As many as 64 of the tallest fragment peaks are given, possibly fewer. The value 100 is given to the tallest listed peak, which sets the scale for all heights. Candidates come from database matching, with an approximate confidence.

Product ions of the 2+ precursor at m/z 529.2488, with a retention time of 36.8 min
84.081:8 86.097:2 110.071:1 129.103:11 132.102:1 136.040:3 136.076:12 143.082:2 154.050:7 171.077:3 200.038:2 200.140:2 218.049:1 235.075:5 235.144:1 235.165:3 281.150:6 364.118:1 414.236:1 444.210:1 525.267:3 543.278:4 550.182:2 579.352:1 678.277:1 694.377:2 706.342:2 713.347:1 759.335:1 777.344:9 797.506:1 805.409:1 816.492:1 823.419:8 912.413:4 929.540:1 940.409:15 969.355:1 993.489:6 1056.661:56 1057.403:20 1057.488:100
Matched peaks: 281.150 y2, 579.352 y5, 694.377 y6, 823.419 y7, 235.075 b2, 364.118 b3, 550.182 b5, 678.277 b6, 777.344 b7, 940.409 b8, 805.409 y7-H2O, 171.077 b2-CH4SO, 713.347 b7-CH4SO, 759.335 b7-H2O, 912.413 a8, 1057.488 parent, 414.236 internal-DAKV, 444.210 internal-EDAK, 84.081 Imm-K-NH3, 136.076 Imm-Y
First choice: SM[+15.9949]EDAKVYV
Certainty: 0.99
Could also be: none
Mods: oxidation on M2
Elemental formula: C45H72N10O17S
Mass error: +3.1 ppm
Cleavages seen: 7 of 8
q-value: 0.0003
From protein: Thioredoxin domain-containing protein 5 (TXNDC5, Q8NBS9)
Residues: 108-116
Taxon: Homo sapiens
Precursor neutral mass: 1056.483 Da
Residues the ladder does not order: S1-M2

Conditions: Species of origin: Homo sapiens. Sample details: run type: fraction series; strain: SK-N-MC expressing HLA-A*02:01; material: cells; health: Ewing sarcoma; treatment: untreated; extract: HLA class I peptides (bb7.2 immunoprecipitation); fraction: 6. Was there a digestion step? No, the peptides were measured without protease treatment. The instrument in this experiment was Orbitrap Fusion.